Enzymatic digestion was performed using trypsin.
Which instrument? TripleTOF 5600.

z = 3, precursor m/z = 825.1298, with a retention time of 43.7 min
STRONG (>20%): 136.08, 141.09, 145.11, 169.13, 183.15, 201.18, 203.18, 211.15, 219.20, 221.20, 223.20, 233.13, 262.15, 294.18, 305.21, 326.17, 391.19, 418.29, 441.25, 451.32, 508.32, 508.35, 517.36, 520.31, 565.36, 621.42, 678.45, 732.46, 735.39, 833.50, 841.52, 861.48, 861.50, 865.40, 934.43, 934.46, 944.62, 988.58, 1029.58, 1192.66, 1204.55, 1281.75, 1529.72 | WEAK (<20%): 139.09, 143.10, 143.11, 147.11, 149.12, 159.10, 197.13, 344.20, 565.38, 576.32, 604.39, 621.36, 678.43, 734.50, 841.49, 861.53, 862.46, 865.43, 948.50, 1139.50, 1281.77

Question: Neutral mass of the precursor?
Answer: Subtract 1.00728 from the m/z and multiply the result by 3: 2472.368 Da.

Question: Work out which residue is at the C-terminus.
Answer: K, that is, lysine.

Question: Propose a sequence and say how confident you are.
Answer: [iTRAQ8plex]-IVSQEPAYPPVFYLNK[iTRAQ8plex] (confidence 99%)

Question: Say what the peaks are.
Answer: 451.32 -> y1+, 565.36 -> y2+, 678.45 -> y3+, 841.52 -> y4+, 988.58 -> y5+, 1281.75 -> y8+, 418.29 -> b1+, 517.36 -> b2+, 604.39 -> b3+, 732.46 -> b4+, 861.50 -> b5+, 1029.58 -> b7+, 1192.66 -> b8+, 862.46 -> y12-H2O++, 833.50 -> a5+, 294.18 -> internal-PPV, 344.20 -> internal-PVF, 441.25 -> internal-PPVF, 136.08 -> imm(Y)

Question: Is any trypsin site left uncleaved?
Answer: Missed cleavages: none.

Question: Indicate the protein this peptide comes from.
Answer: Cadherin domain-containing protein (DSG2, A0ABI7XP77), residues 395 to 410.

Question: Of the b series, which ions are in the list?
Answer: b1, b2, b3, b4, b5, b7 and b8.

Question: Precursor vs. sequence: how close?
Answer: -8.2 ppm, based on a calculated m/z of 825.1365.